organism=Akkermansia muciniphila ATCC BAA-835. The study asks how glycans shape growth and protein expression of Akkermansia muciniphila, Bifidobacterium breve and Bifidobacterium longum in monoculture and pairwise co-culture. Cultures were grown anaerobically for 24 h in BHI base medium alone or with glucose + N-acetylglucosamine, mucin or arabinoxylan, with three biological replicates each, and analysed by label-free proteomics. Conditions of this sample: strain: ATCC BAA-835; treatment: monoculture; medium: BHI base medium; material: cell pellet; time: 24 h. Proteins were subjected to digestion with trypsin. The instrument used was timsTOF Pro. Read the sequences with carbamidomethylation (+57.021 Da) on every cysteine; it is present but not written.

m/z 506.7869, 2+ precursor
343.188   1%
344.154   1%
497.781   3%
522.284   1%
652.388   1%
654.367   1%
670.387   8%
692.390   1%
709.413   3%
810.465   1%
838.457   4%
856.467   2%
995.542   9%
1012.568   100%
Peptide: RWPVLGER
Confidence in the match: very high, 99%
Other candidates: n/a
Modifications: none; Molecular formula: C46H73N15O11; Matched intensity: 93%; Protein: Peptidase M16 domain protein (Amuc_1312, B2URQ1); Protein's organism: Akkermansia muciniphila; Neutral mass: 1011.559 Da; Order not shown by the fragments: P3-L5
Annotation:
  343.188 b(2)
  344.154 y(3)-NH3
  497.781 prec-H2O++
  522.284 b(4)-NH3
  652.388 b(5)
  670.387 y(6)
  692.390 b(6)-NH3
  709.413 b(6)
  810.465 a(7)
  838.457 b(7)
  856.467 y(7)
  1012.568 prec